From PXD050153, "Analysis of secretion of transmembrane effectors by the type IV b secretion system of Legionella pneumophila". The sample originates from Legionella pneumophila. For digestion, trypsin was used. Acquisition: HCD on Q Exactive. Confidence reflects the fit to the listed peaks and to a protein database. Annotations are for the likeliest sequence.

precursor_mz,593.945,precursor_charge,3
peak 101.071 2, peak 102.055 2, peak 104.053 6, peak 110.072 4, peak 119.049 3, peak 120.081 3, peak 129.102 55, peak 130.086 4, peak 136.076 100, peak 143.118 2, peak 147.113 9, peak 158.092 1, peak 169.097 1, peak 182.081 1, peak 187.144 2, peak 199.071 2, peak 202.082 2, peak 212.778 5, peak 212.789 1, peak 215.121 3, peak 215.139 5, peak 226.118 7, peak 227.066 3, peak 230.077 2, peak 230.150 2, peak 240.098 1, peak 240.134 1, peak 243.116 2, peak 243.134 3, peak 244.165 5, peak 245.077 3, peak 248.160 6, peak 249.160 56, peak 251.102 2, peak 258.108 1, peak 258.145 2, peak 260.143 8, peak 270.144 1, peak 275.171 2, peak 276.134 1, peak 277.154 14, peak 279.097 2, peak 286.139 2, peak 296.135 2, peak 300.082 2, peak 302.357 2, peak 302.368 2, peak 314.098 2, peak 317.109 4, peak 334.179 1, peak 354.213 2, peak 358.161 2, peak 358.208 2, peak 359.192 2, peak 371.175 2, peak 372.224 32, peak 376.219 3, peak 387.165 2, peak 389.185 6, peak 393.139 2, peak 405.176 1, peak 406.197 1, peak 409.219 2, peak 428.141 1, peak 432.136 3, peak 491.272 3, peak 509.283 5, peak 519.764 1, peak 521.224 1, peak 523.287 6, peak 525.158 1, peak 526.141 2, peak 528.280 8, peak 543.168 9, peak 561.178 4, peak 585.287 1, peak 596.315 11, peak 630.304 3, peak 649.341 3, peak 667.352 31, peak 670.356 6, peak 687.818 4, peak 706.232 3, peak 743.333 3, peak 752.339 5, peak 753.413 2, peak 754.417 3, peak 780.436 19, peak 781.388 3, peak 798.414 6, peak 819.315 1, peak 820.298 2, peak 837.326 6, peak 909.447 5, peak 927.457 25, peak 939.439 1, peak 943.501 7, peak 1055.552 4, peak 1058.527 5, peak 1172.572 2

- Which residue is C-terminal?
  Lysine, symbol K.

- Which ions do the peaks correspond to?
  147.11 y1
275.17 y2
372.22 y3
509.28 y4
596.32 y5
667.35 y6
334.18 y6^2
780.44 y7
943.50 y8
1058.53 y9
1172.57 y10
630.30 y11^2
687.82 y12^2
752.34 y13^2
277.15 b2
406.20 b3
521.22 b4
837.33 b7
129.10 y1-18
130.09 y1-17
258.15 y2-17
354.21 y3-18
491.27 y4-18
649.34 y6-18
743.33 y13-18^2
819.32 b7-18
820.30 b7-17
249.16 a2
202.08 int(SN)
215.14 int(LE-28)
226.12 int(PQ)
227.07 int(ED-18)
230.08 int(ND)
243.13 int(LE)
245.08 int(ED)
251.10 int(DY-28)
279.10 int(DY)
296.14 int(ASH)
317.11 int(DSN)
358.16 int(LED)
393.14 int(NDY)
409.22 int(IASH)
432.14 int(DSND)
101.07 immonium Q
102.06 immonium E
110.07 immonium H
136.08 immonium Y

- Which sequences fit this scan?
    YLEDSNDYIASHPQK (99%)

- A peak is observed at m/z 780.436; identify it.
  The identity of the m/z 780.436 peak is y7: the last 7 residues (IASHPQK), charge 1+.

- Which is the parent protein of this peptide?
  SdbC (sdbC, Q6RCR5), residues 362 to 376; the same sequence is also encoded elsewhere (other genes: 1).